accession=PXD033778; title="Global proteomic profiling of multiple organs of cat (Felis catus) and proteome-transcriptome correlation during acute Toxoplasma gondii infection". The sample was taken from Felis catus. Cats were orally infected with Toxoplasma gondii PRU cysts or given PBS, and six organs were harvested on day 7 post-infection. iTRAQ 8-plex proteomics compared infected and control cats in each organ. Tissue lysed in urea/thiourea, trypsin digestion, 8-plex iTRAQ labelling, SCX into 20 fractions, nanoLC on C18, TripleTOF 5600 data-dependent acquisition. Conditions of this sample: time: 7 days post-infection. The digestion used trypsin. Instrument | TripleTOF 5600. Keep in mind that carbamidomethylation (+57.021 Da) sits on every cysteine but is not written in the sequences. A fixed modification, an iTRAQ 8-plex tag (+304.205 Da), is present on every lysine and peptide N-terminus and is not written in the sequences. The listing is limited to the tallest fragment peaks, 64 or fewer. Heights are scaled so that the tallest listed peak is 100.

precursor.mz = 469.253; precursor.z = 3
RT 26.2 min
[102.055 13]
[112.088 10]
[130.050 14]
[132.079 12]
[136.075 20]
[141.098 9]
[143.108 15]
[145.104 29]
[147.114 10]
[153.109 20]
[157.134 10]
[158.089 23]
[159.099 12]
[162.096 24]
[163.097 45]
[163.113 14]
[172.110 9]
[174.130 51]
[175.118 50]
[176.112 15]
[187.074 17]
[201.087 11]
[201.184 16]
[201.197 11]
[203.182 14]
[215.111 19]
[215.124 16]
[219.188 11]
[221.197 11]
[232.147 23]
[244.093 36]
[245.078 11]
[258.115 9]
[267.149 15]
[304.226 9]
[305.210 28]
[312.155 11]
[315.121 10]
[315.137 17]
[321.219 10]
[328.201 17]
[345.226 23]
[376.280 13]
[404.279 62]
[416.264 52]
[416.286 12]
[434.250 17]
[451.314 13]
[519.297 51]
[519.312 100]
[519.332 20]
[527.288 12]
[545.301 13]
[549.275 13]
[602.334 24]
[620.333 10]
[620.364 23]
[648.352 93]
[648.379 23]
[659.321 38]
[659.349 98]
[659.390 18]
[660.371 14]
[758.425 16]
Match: VDEVGGEALGR - 99%
Mods: only the fixed ones | Formula: C52[13C]7H100N17[15N]O21 | Monoisotopic mass: 1404.7516 Da | Share of listed intensity explained: 48% | Cleavages seen: 9 of 10 | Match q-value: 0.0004 | Neutral mass: 1404.737 Da | Order not fixed by the main ion series: L9-G10
Annotation: [(102.055, "imm(E)"), (112.088, "imm(R-NH3)"), (175.118, "y1"), (187.074, "int. GE"), (201.087, "int. EA"), (215.111, "y2-NH3"), (244.093, "int. GGE"), (245.078, "int. DE"), (328.201, "y3-NH3"), (345.226, "y3"), (376.280, "a1"), (404.279, "b1"), (416.264, "y4"), (519.312, "b2"), (527.288, "y5-H2O"), (545.301, "y5"), (602.334, "y6"), (620.364, "a3"), (648.352, "b3"), (659.349, "y7"), (758.425, "y8")]